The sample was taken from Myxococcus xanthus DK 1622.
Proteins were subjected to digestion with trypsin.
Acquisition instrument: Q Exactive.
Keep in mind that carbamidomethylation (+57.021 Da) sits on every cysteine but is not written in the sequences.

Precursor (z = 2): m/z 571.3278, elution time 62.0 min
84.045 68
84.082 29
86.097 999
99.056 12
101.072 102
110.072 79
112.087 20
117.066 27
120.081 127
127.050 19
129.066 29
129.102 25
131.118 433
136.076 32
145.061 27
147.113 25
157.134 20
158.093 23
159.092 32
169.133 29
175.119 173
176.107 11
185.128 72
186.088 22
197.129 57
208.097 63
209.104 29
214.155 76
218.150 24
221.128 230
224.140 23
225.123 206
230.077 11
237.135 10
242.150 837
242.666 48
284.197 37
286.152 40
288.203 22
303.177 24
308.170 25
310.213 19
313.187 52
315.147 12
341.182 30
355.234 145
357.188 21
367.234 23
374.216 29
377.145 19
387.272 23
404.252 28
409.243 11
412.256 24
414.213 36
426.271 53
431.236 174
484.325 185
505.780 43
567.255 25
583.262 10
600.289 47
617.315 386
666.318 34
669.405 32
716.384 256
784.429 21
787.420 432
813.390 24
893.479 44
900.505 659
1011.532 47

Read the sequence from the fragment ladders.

Since the precursor at m/z 571.3278 has charge 2+, its neutral mass is 1140.641 Da.

y ladder, read from the C-terminal end, beginning with water plus a proton (19.018):
y1 175.119: +156.101 = R
y2 303.177: +128.058 = Q
y3 374.216: +71.039 = A
y4 431.236: +57.020 = G
y5 617.315: +186.079 = W
y6 716.384: +99.069 = V
y7 787.420: +71.036 = A
y8 900.505: +113.085 = L/I
MH+ exceeds the last y ion by 241.14, corresponding to a gap, perhaps L/I + Q

Here is the b series, read from the N-terminus and starting from a proton (1.007):
b2 242.150: +241.143 = a gap, perhaps L/I + Q
b3 355.234: +113.084 = L/I
b4 426.271: +71.037 = A

Together the steps give [241.143 Da]LAVWGAQR, with each open stretch written as its mass. L = Leu or Ile.

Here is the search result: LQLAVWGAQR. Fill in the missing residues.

- LQ: calculated 241.143, observed 241.143
The whole peptide comes to 1140.640 Da, against 1140.641 measured.

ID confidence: confident, 99%
Ion assignments:
84.045,Q-NH3 immonium
86.097,L/I immonium
101.072,Q immonium
112.087,R-NH3 immonium
129.066,internal-GA
157.134,internal-LA-CO
158.093,y1-NH3
159.092,W immonium
175.119,y1
185.128,internal-LA
214.155,a2
224.140,b2-H2O
225.123,b2-NH3
242.150,b2
284.197,internal-LAV
286.152,y2-NH3
303.177,y2
313.187,internal-QLA
315.147,internal-WGA
355.234,b3
357.188,y3-NH3
374.216,y3
409.243,b4-NH3
412.256,internal-QLAV
414.213,y4-NH3
426.271,b4
431.236,y4
600.289,y5-NH3
617.315,y5
716.384,y6
787.420,y7
900.505,y8
1011.532,y9-NH3